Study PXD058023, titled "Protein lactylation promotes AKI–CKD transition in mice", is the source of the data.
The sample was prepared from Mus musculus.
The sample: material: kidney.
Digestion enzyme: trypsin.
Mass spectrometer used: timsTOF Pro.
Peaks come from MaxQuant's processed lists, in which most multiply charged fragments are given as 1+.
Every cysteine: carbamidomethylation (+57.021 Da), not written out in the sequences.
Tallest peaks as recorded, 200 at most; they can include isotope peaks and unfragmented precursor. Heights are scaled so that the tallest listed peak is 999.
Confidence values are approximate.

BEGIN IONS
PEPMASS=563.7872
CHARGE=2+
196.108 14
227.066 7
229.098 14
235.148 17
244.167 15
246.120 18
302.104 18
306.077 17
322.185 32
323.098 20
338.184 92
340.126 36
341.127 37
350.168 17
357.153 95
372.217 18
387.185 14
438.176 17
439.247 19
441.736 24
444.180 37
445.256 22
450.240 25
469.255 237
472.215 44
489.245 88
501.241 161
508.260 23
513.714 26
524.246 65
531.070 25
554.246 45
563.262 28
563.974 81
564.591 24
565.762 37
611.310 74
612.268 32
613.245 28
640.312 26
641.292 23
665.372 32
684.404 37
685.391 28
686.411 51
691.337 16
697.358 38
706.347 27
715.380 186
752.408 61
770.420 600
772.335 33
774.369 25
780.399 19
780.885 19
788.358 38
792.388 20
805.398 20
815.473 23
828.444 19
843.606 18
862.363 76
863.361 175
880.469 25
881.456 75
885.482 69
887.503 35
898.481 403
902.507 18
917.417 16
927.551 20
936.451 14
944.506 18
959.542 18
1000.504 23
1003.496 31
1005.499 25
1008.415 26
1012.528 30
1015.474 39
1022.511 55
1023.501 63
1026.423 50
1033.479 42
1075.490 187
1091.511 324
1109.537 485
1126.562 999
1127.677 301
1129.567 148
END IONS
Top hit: NNQSK(+86.04)FFR (90%)
PTMs: hydroxyisobutyrylation on K5
Molecular formula: C50H75N15O15
Calculated monoisotopic mass: 1125.5567 Da
Precursor error: +2.8 ppm
Bonds covered: 6 of 7
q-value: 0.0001
Observed mass: 1125.560 Da
Residues whose order the peaks leave open: F7-R8
Explained peaks: 322.185 y2, 340.126 b3-17, 357.153 b3, 444.180 b4, 469.255 y3, 640.312 b5-18, 641.292 b5-17, 752.408 y5-18, 770.420 y5, 788.358 b6-17, 805.398 b6, 880.469 y6-18, 881.456 y6-17, 898.481 y6, 1012.528 y7, 1126.562 precursor